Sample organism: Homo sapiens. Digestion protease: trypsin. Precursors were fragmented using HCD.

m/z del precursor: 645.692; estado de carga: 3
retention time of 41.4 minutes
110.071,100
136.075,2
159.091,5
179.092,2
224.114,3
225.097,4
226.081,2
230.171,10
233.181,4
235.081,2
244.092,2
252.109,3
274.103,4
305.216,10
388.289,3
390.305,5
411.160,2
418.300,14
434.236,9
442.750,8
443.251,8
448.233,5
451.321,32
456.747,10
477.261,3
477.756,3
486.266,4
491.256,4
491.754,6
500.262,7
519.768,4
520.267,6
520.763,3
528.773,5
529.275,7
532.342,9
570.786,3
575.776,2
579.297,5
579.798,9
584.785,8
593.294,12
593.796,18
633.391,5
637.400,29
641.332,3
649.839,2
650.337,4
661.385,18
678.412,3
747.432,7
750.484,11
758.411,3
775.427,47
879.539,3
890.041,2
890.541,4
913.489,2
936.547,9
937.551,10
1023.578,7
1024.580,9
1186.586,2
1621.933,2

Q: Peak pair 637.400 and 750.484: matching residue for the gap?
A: For a gap of 113.084, the match is leucine or isoleucine (L/I), with residue mass 113.084.

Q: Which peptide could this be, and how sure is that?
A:
1) [TMTpro]-LNENHSGELWK[TMTpro] | 99%

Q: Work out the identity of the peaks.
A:
110.071: Imm-H
775.427: b(4)
451.321: y(1)
637.400: y(2)
661.385: b(3)
418.300: b(1)
593.294: b(8)(2+)
750.484: y(3)
456.747: b(5)(2+)
937.551: y(5) M+1
305.216: whole tag
936.547: y(5)
532.342: b(2)
584.785: b(8)-NH3(2+)
747.432: a(4)
500.262: b(6)(2+)
1023.578: y(6)
529.275: b(7)(2+) M+1
491.754: b(6)-NH3(2+)
528.773: b(7)(2+)
448.233: b(5)-NH3(2+)
390.305: a(1)
633.391: a(3)
159.091: Imm-W
519.768: b(7)-H2O(2+)
274.103: int. SGE
491.256: b(6)-H2O(2+)
225.097: int. HS
252.109: int. NH
224.114: int. NH-CO
244.092: int. NE
226.081: int. NE-H2O
649.839: b(9)(2+)
411.160: int. HSGE